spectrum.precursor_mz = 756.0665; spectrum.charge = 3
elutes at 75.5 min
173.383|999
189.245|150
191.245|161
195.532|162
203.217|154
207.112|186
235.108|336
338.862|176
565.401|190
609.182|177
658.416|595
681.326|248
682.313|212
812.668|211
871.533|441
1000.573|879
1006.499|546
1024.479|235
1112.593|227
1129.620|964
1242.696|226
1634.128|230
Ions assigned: [(207.112, "a2"), (235.108, "b2"), (658.416, "y6"), (681.326, "b6"), (871.533, "y8"), (1000.573, "y9"), (1006.499, "b9-H2O"), (1112.593, "y10-NH3"), (1129.620, "y10"), (1242.696, "y11")]
First choice: YAIADFLETLEENVDGLLLK
Assignment confidence: strong
Mods: none; Cleavages seen: 7 of 19; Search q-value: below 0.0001; Protein: Uncharacterized protein (FEAC_14840, A0A0D8FWP8); Neutral mass: 2265.178 Da; Residues the ladder does not order: Y1-A2, I3-F6, L7-T9, N13-V14, D15-K20

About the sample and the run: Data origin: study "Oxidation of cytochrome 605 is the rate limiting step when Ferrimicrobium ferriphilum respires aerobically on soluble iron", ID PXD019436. The material is from Ferrimicrobium acidiphilum DSM 19497. Cells lysed in 1% SDS with sonication, reduced with TCEP, alkylated with iodoacetamide, chloroform-methanol precipitated, trypsin digested, SepPak cleaned, basic reverse phase fractionated into 12 fractions; nano C18 LC on Orbitrap Fusion, DDA HCD. Proteolysis was carried out with trypsin. Fragmentation by HCD; spectra measured on Orbitrap Fusion.